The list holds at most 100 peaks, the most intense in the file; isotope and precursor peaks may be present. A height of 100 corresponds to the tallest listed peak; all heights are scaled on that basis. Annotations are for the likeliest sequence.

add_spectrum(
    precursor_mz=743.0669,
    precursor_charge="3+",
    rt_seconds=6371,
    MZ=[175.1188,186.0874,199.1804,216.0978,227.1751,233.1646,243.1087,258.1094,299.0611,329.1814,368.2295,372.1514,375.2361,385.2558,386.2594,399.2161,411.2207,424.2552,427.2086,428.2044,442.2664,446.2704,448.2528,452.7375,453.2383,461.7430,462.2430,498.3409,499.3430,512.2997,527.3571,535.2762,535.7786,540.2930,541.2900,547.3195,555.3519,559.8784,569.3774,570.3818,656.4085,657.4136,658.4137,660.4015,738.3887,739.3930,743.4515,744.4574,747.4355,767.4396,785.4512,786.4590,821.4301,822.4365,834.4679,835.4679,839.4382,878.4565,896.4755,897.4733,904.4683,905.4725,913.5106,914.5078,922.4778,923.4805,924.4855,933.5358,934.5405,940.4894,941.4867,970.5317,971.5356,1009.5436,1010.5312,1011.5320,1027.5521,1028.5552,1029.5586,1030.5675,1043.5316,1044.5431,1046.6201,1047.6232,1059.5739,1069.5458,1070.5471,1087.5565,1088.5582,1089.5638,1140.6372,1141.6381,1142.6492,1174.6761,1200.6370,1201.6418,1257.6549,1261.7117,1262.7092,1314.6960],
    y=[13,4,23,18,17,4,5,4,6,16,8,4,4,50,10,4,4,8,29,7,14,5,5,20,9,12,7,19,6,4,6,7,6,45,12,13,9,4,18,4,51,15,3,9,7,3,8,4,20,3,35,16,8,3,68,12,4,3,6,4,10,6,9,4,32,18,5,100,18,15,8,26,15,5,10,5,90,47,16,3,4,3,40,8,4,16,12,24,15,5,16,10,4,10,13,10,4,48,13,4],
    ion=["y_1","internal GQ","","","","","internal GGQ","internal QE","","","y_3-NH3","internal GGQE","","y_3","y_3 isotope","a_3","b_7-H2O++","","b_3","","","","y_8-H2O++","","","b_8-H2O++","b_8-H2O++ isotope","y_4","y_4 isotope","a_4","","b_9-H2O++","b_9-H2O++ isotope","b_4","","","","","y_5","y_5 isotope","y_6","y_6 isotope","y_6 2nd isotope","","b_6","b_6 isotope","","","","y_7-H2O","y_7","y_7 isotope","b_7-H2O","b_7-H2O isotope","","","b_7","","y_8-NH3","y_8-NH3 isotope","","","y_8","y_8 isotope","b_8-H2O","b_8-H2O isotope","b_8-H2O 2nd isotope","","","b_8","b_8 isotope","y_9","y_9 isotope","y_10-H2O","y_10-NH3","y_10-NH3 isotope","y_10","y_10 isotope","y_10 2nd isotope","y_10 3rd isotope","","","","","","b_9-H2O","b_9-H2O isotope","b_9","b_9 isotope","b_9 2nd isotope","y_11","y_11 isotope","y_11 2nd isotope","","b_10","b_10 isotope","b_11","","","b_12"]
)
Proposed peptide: [Carbamyl]-VFHLPTTTFIGGQESALPLR
Confidence: high
Protein match: 2-oxoglutarate dehydrogenase complex component E1 (OGDH, Q02218)
Observed mass: 2226.179 Da

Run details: Derived from Homo sapiens. Conditions of this sample: strain: NB4; material: cells; medium: RPMI-1640; method: label-free nanoLC-MS/MS, Q Exactive, Top10 HCD. The proteins underwent trypsin digestion. The method of fragmentation was HCD.